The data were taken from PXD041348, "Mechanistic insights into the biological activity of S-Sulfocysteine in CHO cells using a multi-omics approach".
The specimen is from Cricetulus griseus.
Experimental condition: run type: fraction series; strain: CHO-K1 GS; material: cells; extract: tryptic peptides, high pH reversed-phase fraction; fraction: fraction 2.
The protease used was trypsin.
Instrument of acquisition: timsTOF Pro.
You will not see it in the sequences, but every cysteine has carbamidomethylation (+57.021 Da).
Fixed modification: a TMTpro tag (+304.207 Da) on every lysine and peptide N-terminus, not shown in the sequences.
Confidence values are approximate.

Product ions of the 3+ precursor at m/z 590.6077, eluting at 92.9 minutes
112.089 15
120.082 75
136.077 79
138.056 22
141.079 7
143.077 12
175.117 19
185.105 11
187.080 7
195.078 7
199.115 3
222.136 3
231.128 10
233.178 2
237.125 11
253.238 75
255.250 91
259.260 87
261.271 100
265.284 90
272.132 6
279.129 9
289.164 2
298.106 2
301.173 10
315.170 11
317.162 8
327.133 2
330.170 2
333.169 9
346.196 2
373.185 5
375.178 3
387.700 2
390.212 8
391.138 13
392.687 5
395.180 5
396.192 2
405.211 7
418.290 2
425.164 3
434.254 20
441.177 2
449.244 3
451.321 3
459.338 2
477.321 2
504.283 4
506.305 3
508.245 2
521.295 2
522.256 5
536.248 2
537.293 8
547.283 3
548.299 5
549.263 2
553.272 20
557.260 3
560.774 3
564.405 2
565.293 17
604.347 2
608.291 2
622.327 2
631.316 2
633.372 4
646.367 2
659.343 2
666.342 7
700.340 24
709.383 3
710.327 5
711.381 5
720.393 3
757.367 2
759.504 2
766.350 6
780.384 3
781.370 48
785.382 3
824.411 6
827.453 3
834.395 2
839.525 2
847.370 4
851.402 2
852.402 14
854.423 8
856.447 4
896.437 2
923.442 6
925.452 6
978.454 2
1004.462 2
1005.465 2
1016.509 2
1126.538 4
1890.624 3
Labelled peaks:
175.117 y1+ +R
289.164 y2+ +N
390.212 y3+ +T
553.272 y4+ +Y
700.340 y5+ +F
847.370 y6+ +M[Oxidation]
434.254 b1+ +E
565.293 b2+ +M
666.342 b3+ +T
781.370 b4+ +D
852.402 b5+ +A
923.442 b6+ +A
272.132 y2-NH3+
373.185 y3-NH3+
536.248 y4-NH3+
925.452 y8-CH4SO+
547.283 b2-H2O+
834.395 b5-H2O+
537.293 a2+
824.411 a5+
120.082 immonium F
136.077 immonium Y
Sequence: EMTDAAM[Oxidation]FYTNR - 0.99
PTMs: oxidation on M7
Elemental formula: C69[13C]7H117N17[15N]2O25S2
Monoisotopic mass: 1768.8085 Da
Precursor error: -4.1 ppm
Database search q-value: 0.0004
Protein match: Adenylyl cyclase-associated protein (Cap1, G3HN88)
Organism: Cricetulus griseus
Neutral mass: 1768.801 Da
Residues the ladder does not order: none